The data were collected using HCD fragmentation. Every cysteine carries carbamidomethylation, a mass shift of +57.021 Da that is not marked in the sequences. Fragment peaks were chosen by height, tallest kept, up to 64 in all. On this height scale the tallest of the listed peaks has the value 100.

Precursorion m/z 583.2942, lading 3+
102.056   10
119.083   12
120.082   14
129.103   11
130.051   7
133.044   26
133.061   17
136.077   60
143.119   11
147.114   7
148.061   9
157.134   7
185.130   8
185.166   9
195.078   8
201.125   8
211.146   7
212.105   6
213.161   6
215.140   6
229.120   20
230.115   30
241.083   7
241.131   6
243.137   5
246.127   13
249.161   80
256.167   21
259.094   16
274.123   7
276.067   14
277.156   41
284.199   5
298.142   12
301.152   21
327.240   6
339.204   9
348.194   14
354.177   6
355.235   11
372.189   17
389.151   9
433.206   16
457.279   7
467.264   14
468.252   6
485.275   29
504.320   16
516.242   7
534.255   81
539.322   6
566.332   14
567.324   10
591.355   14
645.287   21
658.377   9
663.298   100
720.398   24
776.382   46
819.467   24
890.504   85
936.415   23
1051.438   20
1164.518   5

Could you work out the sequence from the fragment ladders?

The precursor appears at m/z 583.2942 with charge 3+; its neutral mass is 1746.861 Da.

We read the y series from the C-terminus, starting from water plus a proton (19.018):
y1 148.061: +129.043 = E
y3 433.206: +285.145 = maybe E + R, or V + W; order not shown
y4 534.255: +101.049 = T
y5 663.298: +129.043 = E
y6 776.382: +113.084 = L/I
y7 936.415: +160.033 = C(+57.02)
y8 1051.438: +115.023 = D
y9 1164.518: +113.080 = L/I
Between the last y ion and the whole peptide (MH+): 583.35 = residues left unassigned

b series, N-terminal end first, starting from the mass of a proton (1.007):
b2 230.115: +229.108 = maybe Q + T; order not shown
b3 301.152: +71.037 = A
b4 372.189: +71.037 = A
b5 485.275: +113.086 = L/I

From b 485.275, y 1164.518 and the neutral mass: 99.08 = V

That gives [229.108 Da]AALVLDCLET[285.145 Da]E; these steps do not settle the rest. Any L could be I.

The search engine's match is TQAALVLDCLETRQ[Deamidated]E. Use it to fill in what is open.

The gap of 229.108 is TQ, calculated 229.106.
The gap of 285.145 is RQ[Deamidated], calculated 285.144.
The peptide's calculated mass is 1746.846 Da.

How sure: very strong, 99%
Marked peaks: 663.298: y5; 534.255: y4; 776.382: y6; 230.115: b2; 485.275: b5; 133.044: immonium C(cam); 936.415: y7; 645.287: y5-H2O; 256.167: internal-AAL; 301.152: b3; 229.120: internal-LD; 1051.438: y8; 372.189: b4; 259.094: y2-H2O; 433.206: y3; 276.067: internal-DC; 566.332: b6-H2O; 467.264: b5-H2O; 246.127: internal-CL-CO; 355.235: internal-AALV; 102.056: immonium E; 389.151: internal-LDC; 185.166: internal-LV-CO; 148.061: y1; 185.130: internal-AL; 201.125: internal-LD-CO; 130.051: y1-H2O; 157.134: internal-AL-CO; 274.123: internal-CL; 457.279: a5; 516.242: y4-H2O; 468.252: b5-NH3; 215.140: internal-LE-CO; 213.161: internal-LV; 354.177: b4-H2O; 212.105: b2-H2O; 1164.518: y9; 243.137: internal-LE; 284.199: internal-ALV